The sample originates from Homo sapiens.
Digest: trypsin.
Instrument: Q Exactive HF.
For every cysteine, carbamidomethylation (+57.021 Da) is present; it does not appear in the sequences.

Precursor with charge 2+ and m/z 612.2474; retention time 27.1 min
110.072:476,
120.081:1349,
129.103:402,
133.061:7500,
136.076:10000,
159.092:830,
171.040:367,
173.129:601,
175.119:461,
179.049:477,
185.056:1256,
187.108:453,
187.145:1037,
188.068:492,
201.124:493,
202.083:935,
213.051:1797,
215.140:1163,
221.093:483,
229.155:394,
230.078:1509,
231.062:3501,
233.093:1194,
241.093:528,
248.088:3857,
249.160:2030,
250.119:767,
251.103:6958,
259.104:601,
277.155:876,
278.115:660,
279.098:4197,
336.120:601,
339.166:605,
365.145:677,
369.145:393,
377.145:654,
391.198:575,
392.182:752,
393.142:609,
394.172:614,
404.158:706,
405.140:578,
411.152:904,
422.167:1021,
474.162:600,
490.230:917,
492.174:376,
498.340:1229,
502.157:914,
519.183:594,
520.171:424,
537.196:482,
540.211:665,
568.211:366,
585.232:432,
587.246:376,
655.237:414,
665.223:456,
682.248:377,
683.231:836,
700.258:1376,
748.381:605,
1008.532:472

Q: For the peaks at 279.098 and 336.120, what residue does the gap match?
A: Observed 57.022, residue mass 57.021, matched to glycine (G).

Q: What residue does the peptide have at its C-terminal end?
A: Asparagine (N).

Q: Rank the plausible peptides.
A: DYGSNYLYDN, probability 0.99

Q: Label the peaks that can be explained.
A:
133.061	y1
248.088	y2
411.152	y3
279.098	b2
336.120	b3
537.196	b5
700.258	b6
230.078	y2-H2O
231.062	y2-NH3
393.142	y3-H2O
405.140	b4-H2O
519.183	b5-H2O
520.171	b5-NH3
682.248	b6-H2O
683.231	b6-NH3
251.103	a2
202.083	int. SN
221.093	int. YG
241.093	int. GSN-H2O
249.160	int. YL-CO
250.119	int. NY-CO
259.104	int. GSN
277.155	int. YL
278.115	int. NY
365.145	int. SNY
391.198	int. NYL
392.182	int. LYD
422.167	int. YGSN
136.076	Y immonium

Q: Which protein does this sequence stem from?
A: Histatin-1 (HTN1, P15515), residues 48 to 57.

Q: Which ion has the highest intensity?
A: The identity of the m/z 136.076 peak is Y immonium: the immonium ion of tyrosine.

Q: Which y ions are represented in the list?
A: y1, y2 and y3.